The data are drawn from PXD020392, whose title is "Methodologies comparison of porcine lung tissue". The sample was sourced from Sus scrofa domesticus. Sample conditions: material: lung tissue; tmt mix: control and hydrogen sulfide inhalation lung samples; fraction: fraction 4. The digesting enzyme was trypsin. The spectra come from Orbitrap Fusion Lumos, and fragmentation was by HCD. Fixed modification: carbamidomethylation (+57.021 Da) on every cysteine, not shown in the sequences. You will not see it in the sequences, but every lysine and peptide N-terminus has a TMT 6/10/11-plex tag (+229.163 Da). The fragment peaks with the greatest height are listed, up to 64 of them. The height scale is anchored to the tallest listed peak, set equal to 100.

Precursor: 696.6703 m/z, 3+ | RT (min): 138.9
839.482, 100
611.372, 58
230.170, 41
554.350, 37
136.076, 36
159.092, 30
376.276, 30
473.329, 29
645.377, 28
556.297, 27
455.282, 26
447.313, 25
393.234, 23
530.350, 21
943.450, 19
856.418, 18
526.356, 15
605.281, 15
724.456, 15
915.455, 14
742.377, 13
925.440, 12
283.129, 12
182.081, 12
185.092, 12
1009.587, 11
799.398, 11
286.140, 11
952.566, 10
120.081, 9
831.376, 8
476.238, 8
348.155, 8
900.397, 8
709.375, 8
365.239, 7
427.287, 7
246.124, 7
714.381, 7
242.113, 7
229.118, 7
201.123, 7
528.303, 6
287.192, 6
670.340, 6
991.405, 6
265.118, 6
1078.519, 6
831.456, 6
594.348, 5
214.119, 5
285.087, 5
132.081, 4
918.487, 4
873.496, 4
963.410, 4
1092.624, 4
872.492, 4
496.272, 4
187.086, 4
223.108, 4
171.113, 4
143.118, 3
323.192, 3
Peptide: YYWGGSYSWDM(ox)AK
Probability: 0.99
Competing matches: none in contention
Formula: C93[13C]8H136N18[15N]2O26S; Monoisotopic mass: 2086.9864 Da; Intensity explained: 43%; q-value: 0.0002; Measured neutral mass: 2086.989 Da; Residues the ladder does not order: Y7-W9
Peak identities: 376.28 is y1; 447.31 is y2; 594.35 is y3; 709.38 is y4; 393.23 is b1; 556.30 is b2; 742.38 is b3; 799.40 is b4; 856.42 is b5; 943.45 is b6; 530.35 is y3-CH4SO; 645.38 is y4-CH4SO; 831.46 is y5-CH4SO; 918.49 is y6-CH4SO; 925.44 is b6-H2O; 365.24 is a1; 528.30 is a2; 714.38 is a3; 915.46 is a6; 136.08 is immonium Y; 159.09 is immonium W; 230.17 is tag ion